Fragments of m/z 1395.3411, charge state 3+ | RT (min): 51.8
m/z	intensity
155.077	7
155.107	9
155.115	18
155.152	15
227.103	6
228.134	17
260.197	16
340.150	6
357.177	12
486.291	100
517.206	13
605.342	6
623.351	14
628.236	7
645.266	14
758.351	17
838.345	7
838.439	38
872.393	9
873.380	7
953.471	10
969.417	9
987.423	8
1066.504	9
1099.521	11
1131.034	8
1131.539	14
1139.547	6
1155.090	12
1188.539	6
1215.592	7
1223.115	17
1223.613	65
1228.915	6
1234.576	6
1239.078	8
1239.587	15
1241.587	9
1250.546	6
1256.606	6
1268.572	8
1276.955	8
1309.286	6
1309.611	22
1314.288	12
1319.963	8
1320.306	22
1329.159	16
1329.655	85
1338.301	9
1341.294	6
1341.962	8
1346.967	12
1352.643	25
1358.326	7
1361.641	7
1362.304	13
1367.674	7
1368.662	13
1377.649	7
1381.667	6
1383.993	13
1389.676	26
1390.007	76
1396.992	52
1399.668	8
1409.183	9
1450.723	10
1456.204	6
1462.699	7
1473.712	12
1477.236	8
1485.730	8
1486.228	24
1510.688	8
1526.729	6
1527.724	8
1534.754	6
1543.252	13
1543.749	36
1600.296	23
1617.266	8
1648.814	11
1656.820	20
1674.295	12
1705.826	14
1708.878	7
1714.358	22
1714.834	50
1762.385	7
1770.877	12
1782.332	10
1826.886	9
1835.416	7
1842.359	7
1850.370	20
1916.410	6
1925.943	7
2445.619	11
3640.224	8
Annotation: y2 = 260.197, y4 = 486.291, y5 = 623.351, y7 = 838.439, y8 = 953.471, y9 = 1139.547, y11 = 1368.662, y15 = 1708.878, y20²⁺ = 1155.090, y21²⁺ = 1223.613, y23²⁺ = 1329.655, y25²⁺ = 1450.723, y26²⁺ = 1486.228, y27²⁺ = 1543.252, y29²⁺ = 1656.820, b2 = 228.134, b3 = 357.177, b4 = 517.206, b5 = 645.266, b6 = 758.351, b7 = 872.393, b9 = 1099.521, b13 = 1526.729, y5-H2O = 605.342, y26-H2O²⁺ = 1477.236, y27-NH3²⁺ = 1534.754, b3-NH3 = 340.150, b5-NH3 = 628.236, b8-NH3 = 969.417, b25-H2O²⁺ = 1399.668, precursor-NH3³⁺ = 1389.676, int EP = 227.103, precursor-NH3³⁺+i = 1390.007, b13+i = 1527.724, y27²⁺+i = 1543.749
Suggested sequence: LNEC(cam)QLNNLNALEPDHRVESEGGLIQTWN(deam)SQHPELK (confidence 0.85); alternatively anything else (confidence 0.15)
Modified residues: carbamidomethylation on C4 and deamidation on N29
Elemental formula: C178H279N53O62S
Calculated monoisotopic mass: 4183.0029 Da
Error: -0.3 ppm
Backbone bonds with an ion: 20 of 35
Protein match: Glycinin G4 (GY4, P02858)
Residues: 29-64
Species: Glycine max
Precursor neutral mass: 4183.001 Da
Stretches of unproven order: L1-N2, N8-L9, L12-E13, P14-D15, R17-E21, G22-I25, Q26-T27, S30-Q31, P33-E34, L35-K36

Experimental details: The sample: organism: Glycine max; material: soybean protein isolate; extract: alkaline extraction, acid precipitation, soluble at pH 7.2, ultrafiltration 3 kDa. Digestion protease: trypsin. Peptides were fragmented with HCD and the spectra were recorded on Orbitrap Exploris 480.